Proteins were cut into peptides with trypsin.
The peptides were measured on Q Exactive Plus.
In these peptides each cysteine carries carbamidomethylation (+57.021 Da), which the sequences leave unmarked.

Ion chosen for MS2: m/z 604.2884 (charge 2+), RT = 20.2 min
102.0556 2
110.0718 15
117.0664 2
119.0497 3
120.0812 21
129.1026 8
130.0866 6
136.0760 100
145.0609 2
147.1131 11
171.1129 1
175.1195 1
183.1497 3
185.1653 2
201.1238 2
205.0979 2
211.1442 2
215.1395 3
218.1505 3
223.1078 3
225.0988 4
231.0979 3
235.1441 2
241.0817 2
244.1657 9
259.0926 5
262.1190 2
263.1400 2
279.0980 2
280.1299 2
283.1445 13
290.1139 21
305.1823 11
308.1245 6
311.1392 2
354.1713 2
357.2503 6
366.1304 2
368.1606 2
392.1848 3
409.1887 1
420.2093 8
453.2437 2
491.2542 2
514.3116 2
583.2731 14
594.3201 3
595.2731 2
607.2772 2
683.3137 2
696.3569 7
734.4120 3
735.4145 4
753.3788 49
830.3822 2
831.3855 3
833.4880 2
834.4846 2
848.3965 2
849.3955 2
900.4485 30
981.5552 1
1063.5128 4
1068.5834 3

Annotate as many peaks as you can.
mz,ion
147.1131,y(1)
218.1505,y(2)
305.1823,y(3)
420.2093,y(4)
583.2731,y(5)
696.3569,y(6)
753.3788,y(7)
900.4485,y(8)
1063.5128,y(9)
145.0609,b(2)
308.1245,b(3)
129.1026,y(1)-H2O
130.0866,y(1)-NH3
201.1238,y(2)-NH3
290.1139,b(3)-H2O
117.0664,a(2)
280.1299,a(3)
171.1129,int. GL
205.0979,int. FG
279.0980,int. YD
283.1445,int. YF-CO
311.1392,int. YF
366.1304,int. YDS
368.1606,int. YFG
392.1848,int. LYD
120.0812,imm F
136.0760,imm Y

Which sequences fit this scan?
GSYFGLYDSAK - 0.99

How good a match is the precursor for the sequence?
Error +5.4 ppm vs. calculated m/z 604.2851.

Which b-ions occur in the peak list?
b2 and b3.

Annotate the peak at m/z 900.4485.
m/z 900.4485 corresponds to y(8), i.e. the last 8 residues (FGLYDSAK), charge 1+.

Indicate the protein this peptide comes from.
ADP/ATP translocase (PF3D7_1037300, Q8IJ34), residues 190 to 200.